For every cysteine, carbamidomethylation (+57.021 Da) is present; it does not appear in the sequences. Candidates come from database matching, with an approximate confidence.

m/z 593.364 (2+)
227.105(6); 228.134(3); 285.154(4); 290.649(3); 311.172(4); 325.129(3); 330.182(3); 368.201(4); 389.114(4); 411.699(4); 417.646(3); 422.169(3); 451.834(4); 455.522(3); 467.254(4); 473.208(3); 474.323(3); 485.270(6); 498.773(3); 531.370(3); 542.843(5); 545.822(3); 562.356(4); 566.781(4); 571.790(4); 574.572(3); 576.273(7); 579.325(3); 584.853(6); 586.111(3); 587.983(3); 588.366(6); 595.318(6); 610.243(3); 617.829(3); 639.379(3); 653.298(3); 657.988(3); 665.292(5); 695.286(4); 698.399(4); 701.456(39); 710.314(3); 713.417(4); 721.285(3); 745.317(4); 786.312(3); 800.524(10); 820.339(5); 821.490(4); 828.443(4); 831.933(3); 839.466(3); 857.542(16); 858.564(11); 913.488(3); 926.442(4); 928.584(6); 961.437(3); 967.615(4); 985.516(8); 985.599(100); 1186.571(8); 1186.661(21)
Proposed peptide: TVGAGVINTILK
Posterior probability: 99%
Molecular formula: C53H96N14O16
Calculated mass: 1184.7129 Da
Explained intensity: 49%
Order not fixed by the main ion series: T9-K12
Fragment matches: int IN 228.134 | int VGAG 285.154 | b4-H2O 311.172 | b6-H2O 467.254 | y4 474.323 | b6 485.270 | y11^2 542.843 | parent-NH3^2 584.853 | y5 588.366 | y6 701.456 | y7 800.524 | y8 857.542 | y9 928.584 | y10 985.599

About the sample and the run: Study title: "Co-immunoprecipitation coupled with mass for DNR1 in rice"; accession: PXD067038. The analysed material came from Oryza sativa. Conditions of this sample: strain: Zhonghua 11; genotype: pAct::DNR1-Flag transgenic; treatment: anti-Flag co-immunoprecipitation of DNR1-Flag; extract: anti-Flag immunoprecipitate, gel band. Protease used: trypsin. Acquisition: CID on autoflex.